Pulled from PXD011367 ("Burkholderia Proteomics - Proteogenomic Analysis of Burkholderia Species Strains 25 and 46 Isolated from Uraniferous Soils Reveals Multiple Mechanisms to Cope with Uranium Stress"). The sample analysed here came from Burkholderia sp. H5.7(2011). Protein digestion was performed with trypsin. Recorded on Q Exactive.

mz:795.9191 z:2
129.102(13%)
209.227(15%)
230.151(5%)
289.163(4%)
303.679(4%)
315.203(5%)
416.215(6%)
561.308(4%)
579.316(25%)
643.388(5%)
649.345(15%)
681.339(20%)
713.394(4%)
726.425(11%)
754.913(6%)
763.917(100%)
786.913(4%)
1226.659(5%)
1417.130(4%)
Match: TKADQEKM(+15.99)GLALNR, probability 90%
Mods: oxidation on M8 | Chemical formula: C65H115N21O23S | Calculated monoisotopic mass: 1589.8195 Da | Explained intensity: 77% | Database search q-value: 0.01
Labelled peaks: y2 = 289.16, y6 = 643.39, y12++ = 681.34, b2 = 230.15, b4 = 416.22, y7-CH4SO = 726.43, y10-H2O++ = 579.32, y12-CH4SO++ = 649.35, precursor-CH4SO++ = 763.92, precursor-H2O++ = 786.91